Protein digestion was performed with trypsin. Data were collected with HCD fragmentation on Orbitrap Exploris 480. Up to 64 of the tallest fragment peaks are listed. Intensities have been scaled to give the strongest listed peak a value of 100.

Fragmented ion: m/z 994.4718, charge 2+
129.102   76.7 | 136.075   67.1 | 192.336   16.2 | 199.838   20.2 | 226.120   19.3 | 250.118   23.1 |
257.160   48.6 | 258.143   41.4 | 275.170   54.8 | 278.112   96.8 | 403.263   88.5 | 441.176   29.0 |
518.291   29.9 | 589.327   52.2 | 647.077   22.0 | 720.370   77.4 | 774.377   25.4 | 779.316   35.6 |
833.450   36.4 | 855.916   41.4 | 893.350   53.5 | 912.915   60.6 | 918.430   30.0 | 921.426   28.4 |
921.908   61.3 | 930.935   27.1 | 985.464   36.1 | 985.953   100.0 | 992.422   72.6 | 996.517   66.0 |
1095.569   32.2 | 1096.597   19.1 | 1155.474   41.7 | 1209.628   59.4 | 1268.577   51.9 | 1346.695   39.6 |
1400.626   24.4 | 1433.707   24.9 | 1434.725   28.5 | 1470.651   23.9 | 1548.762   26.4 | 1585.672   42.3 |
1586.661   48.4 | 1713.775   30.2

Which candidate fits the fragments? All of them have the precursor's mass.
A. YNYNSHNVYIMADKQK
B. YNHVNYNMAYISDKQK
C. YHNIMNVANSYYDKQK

Candidate A, YNYNSHNVYIMADKQK. b and y ions matched in the spectrum: 24 for A, 9 for B and 7 for C.

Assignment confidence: 99%
Peaks accounted for: p-NH3^2+ at 985.953 | b2 at 278.112 | y3 at 403.263 | y6 at 720.370 | y1-H2O at 129.102 | b8 at 992.422 | imm(Y) at 136.075 | y8 at 996.517 | b15-NH3^2+ at 912.915 | y10 at 1209.628 | y2 at 275.170 | b7 at 893.350 | y5 at 589.327 | b10 at 1268.577 | y2-H2O at 257.160 | b13 at 1585.672 | b9 at 1155.474 | y2-NH3 at 258.143 | y14^2+ at 855.916 | y11 at 1346.695 | y7 at 833.450 | p-H2O^2+ at 985.464 | b6 at 779.316 | y9 at 1095.569 | b14 at 1713.775 | y4 at 518.291 | b3 at 441.176 | b15^2+ at 921.426 | y13^2+ at 774.377 | y12 at 1433.707 | b12 at 1470.651 | a2 at 250.118